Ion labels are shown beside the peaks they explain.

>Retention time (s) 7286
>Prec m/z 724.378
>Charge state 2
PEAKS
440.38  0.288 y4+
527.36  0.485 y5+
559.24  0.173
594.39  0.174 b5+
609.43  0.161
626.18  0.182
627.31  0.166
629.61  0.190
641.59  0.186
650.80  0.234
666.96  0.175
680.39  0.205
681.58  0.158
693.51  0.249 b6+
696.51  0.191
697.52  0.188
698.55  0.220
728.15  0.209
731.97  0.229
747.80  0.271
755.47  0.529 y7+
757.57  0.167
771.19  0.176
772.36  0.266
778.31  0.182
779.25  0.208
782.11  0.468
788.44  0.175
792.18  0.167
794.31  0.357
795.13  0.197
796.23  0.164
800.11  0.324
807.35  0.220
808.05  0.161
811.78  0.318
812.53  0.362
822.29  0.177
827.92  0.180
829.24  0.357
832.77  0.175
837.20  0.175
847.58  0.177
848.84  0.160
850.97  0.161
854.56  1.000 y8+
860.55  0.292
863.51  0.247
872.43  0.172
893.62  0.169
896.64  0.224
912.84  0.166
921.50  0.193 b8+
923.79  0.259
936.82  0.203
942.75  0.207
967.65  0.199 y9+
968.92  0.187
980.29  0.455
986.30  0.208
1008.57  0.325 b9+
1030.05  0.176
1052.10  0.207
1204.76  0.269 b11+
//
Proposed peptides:
  MDFSIVDLSPVPK	99%
Mods: none
Chemical formula: C66H106N14O20S
Calculated monoisotopic mass: 1446.7429 Da
Backbone bonds with an ion: 6 of 12

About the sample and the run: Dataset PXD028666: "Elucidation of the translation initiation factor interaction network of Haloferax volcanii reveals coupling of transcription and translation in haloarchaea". The material is from Haloferax volcanii. The peptides come from proteins digested with trypsin. Fragmentation was carried out by CID, with LTQ Orbitrap Velos as the instrument. The fragment scans are low resolution (about ±0.5 m/z).